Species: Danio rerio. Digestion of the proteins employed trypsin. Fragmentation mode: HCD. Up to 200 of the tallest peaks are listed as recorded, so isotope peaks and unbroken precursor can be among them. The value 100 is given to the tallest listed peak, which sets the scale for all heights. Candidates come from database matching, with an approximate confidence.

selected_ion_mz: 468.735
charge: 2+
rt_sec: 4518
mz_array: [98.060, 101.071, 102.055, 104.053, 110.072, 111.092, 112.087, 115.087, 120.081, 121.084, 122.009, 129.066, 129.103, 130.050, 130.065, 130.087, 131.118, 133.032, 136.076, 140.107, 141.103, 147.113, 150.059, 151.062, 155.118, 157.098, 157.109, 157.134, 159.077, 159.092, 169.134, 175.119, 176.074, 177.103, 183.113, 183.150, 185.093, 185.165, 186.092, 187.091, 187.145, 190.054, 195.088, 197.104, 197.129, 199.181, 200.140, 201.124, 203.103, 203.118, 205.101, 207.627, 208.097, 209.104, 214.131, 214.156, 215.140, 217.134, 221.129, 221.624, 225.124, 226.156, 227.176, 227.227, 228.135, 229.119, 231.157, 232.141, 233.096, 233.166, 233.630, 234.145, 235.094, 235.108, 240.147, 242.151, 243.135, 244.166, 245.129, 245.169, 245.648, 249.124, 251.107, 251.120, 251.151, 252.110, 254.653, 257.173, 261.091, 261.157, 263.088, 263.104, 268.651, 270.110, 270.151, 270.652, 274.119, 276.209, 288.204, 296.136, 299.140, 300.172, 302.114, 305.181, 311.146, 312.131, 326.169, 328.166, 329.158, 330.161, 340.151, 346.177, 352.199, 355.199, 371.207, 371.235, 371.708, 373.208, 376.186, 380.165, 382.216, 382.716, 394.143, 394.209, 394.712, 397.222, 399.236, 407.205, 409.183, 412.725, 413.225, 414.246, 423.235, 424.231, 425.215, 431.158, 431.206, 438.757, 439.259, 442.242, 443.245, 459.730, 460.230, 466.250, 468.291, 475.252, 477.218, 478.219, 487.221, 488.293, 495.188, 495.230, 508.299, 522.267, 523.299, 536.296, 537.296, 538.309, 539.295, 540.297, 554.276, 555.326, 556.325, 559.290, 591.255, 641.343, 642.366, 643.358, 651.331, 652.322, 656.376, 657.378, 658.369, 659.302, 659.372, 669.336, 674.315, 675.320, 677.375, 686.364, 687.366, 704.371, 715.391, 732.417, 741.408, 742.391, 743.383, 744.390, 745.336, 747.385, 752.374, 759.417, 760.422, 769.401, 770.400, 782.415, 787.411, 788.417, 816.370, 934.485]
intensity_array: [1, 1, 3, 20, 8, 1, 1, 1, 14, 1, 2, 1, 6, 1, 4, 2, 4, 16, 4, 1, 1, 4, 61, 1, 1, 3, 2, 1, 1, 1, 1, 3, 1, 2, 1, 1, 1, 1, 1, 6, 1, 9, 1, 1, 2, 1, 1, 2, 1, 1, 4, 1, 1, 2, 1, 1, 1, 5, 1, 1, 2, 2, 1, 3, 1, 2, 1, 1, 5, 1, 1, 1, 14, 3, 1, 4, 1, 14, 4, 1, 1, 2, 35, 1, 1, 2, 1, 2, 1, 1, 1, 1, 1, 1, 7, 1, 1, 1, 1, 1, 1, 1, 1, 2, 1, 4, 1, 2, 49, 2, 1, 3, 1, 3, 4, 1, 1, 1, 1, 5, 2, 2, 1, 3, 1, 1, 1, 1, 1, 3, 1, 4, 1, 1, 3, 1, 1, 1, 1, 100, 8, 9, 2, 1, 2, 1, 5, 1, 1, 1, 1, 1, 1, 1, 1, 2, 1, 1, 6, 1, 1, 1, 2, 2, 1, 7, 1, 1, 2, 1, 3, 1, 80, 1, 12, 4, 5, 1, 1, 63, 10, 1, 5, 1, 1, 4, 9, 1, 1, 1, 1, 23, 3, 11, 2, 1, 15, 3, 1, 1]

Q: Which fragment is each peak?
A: y1+ +M at 150.059, y2+ +T at 251.107, y4+ +PF at 495.230, b2+ +RG at 214.131, b3+ +D at 329.158, b4+ +L at 442.242, b4++ at 221.624, b5+ +P at 539.295, b5++ at 270.151, b6+ +F at 686.364, b7+ +T at 787.411, b7++ at 394.209, y2-H2O+ at 233.096, y3-H2O+ at 380.165, y4-H2O+ at 477.218, b2-NH3+ at 197.104, b3-H2O+ at 311.146, b3-NH3+ at 312.131, b4-H2O+ at 424.231, b4-NH3+ at 425.215, b5-NH3+ at 522.267, b6-NH3+ at 669.336, b7-H2O+ at 769.401, a4+ at 414.246, a6+ at 658.369, a7+ at 759.417, precursor-H2O++ at 459.730, int DL-CO at 201.124, int PF-CO at 217.134, int FT-CO at 221.129, int DL at 229.119, int PF at 245.129, int FT at 249.124, int DLP at 326.169, int PFT-H2O at 328.166, int PFT at 346.177, immonium M at 104.053, immonium R-NH3 at 112.087, immonium F at 120.081, immonium F isotope at 121.084, y1+ isotope at 151.062, y2+ isotope at 252.110, b5++ isotope at 270.652, b3+ isotope at 330.161, b7++ isotope at 394.712, b4+ isotope at 443.245, precursor-H2O++ isotope at 460.230, y4-H2O+ isotope at 478.219, b5+ isotope at 540.297, a6+ isotope at 659.372, b6+ isotope at 687.366, a7+ isotope at 760.422, b7-H2O+ isotope at 770.400, b7+ isotope at 788.417

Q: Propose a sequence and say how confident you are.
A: RGDLPFTM
Confidence: near certain, 98%

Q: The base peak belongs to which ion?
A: For m/z 442.242, the assignment is b4+: the first 4 residues (RGDL), charge 1+.

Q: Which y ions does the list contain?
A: y1, y2 and y4.

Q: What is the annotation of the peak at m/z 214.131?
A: What appears at m/z 214.131 is b2+, namely the first 2 residues (RG), charge 1+.